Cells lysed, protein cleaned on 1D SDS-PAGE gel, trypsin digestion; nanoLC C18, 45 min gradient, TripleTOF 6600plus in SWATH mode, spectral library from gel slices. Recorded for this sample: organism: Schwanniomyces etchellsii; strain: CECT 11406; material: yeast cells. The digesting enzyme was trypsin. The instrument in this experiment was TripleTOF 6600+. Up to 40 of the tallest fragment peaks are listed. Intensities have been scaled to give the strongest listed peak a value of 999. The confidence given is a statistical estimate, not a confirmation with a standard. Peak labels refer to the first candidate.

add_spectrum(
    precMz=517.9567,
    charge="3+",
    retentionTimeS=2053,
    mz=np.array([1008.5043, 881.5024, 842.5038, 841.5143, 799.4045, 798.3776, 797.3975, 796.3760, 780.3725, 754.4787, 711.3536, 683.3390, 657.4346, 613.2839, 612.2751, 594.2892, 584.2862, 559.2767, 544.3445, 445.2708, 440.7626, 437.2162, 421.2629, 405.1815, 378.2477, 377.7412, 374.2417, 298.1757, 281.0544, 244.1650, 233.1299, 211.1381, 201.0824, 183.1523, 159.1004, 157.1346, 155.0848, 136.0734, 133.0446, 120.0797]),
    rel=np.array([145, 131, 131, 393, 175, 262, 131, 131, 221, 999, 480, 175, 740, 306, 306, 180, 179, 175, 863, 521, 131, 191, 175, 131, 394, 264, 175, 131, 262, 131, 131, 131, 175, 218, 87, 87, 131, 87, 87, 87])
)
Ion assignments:
* 374.2417 = y4
* 445.2708 = y5 +A
* 544.3445 = y6 +V
* 657.4346 = y7 +I
* 754.4787 = y8 +P
* 377.7412 = y8++
* 841.5143 = y9 +S
* 421.2629 = y9++
* 612.2751 = b5
* 711.3536 = b6 +V
* 798.3776 = b7 +S
* 1008.5043 = b9 +PI
* 780.3725 = b7-H2O
* 584.2862 = a5
* 298.1757 = internal SPI
* 594.2892 = internal PYFVS
* 120.0797 = Imm-F
* 136.0734 = Imm-Y
Peptide call: FGPYFVSPIVAGLGK - 0.99
Chemical formula: C77H114N16O18; Mass error: -0.9 ppm; Bonds covered: 7 of 14; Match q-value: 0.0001; Residues the ladder does not order: F1-F5, G12-K15